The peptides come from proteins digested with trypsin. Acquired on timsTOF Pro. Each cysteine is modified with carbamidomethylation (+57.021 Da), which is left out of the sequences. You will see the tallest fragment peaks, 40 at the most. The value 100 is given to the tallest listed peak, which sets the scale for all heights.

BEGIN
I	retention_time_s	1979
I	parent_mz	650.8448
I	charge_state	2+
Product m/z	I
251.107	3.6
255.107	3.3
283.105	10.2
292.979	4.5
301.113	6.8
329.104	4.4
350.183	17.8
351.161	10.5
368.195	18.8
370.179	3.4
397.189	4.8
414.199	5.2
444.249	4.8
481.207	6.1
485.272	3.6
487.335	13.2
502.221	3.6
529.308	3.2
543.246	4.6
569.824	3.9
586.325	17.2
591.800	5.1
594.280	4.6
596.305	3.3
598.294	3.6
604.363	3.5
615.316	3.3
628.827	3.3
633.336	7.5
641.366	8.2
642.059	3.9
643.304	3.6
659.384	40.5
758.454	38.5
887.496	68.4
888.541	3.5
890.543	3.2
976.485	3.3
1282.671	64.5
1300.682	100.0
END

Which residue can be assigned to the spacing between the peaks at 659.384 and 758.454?
The gap amounts to 99.070; the matching residue is valine (V) at residue mass 99.068.

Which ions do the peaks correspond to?
283.105 is b3-H2O; 301.113 is b3; 414.199 is b4; 444.249 is y8(2+); 487.335 is y4; 529.308 is y10(2+); 543.246 is b5; 586.325 is y11(2+); 659.384 is y6; 758.454 is y7; 887.496 is y8; 1300.682 is precursor

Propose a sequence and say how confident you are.
ENGIEVGDIAKR
Conf.: 99%